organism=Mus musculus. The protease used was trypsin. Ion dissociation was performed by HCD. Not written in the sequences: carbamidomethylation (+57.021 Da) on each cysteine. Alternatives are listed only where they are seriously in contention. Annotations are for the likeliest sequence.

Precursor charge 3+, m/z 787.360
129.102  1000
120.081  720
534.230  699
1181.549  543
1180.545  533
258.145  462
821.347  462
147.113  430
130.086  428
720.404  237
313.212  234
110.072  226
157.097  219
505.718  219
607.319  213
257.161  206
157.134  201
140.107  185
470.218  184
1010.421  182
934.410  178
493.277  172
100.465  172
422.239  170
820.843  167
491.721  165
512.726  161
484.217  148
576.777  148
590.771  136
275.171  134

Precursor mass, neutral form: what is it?
That works out to 2359.058 Da: (m/z − 1.00728) × 3.

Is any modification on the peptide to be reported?
Yes; carbamylation on the N-terminus.

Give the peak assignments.
147.113 y1; 275.171 y2; 422.239 y3; 493.277 y4; 607.319 y5; 720.404 y6; 157.097 b1; 1010.421 b8; 505.718 b8^2+; 534.230 b9^2+; 1180.545 b10; 590.771 b10^2+; 820.843 b14^2+; 934.410 b16^2+; 130.086 y1-NH3; 257.161 y2-H2O; 258.145 y2-NH3; 129.102 a1; 110.072 H immonium; 120.081 F immonium; 1181.549 b10 M+1

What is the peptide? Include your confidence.
[Carbamyl]-LSDQDRDHGLSDEELNAFQK
Conf.: 0.85
Could also be: anything else, probability 0.15

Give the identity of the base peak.
Peak m/z 129.102 -> a1: the first residue (L), charge 1+, minus CO.

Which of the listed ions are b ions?
b1, b8, b9, b10, b14 and b16.

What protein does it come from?
Mitochondrial Rho GTPase 2 (Rhot2, Q8JZN7), residues 195 to 214.

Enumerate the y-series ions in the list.
y1, y2, y3, y4, y5 and y6.